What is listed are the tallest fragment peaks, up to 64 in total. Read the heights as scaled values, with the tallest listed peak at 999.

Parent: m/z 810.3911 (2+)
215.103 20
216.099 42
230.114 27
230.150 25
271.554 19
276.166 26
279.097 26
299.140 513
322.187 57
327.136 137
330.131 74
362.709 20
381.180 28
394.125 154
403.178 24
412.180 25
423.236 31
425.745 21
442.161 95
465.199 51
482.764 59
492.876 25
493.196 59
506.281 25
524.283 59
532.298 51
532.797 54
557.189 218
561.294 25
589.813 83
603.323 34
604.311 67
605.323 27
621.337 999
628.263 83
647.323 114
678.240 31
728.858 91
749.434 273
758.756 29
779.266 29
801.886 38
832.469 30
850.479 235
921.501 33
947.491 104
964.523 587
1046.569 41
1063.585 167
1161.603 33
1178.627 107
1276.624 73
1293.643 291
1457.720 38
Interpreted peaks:
322.187 → y2
423.236 → y3
524.283 → y4
621.337 → y5
749.434 → y6
850.479 → y7
425.745 → y7^2
964.523 → y8
482.764 → y8^2
1063.585 → y9
532.298 → y9^2
1178.627 → y10
589.813 → y10^2
1293.643 → y11
647.323 → y11^2
728.858 → y12^2
327.136 → b2
442.161 → b3
557.189 → b4
603.323 → y5-H2O
604.311 → y5-NH3
832.469 → y7-H2O
947.491 → y8-NH3
1046.569 → y9-NH3
1276.624 → y11-NH3
299.140 → a2
215.103 → internal DV
216.099 → internal NT
230.150 → internal TK
279.097 → internal YD
330.131 → internal DDV
394.125 → internal YDD
493.196 → internal YDDV
532.797 → y9^2 iso1
Best hit: YYDDVNTKPTTFR, 0.99
PTMs: none | Elemental formula: C73H106N18O24 | Theoretical neutral mass: 1618.7627 Da | Mass error: +3.0 ppm | Matched intensity: 89% | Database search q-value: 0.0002 | From protein: Insecticyanin-A-like (LOC113514606, A0ABM3MYY2) | Position in protein: 195-207 | Species: Galleria mellonella | Observed mass: 1618.768 Da | Order not shown by the fragments: F12-R13

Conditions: Sample from Galleria mellonella. Sample details: material: saliva; time: larva; medium: beeswax. Cleaved with trypsin. The instrument in this experiment was Q Exactive HF.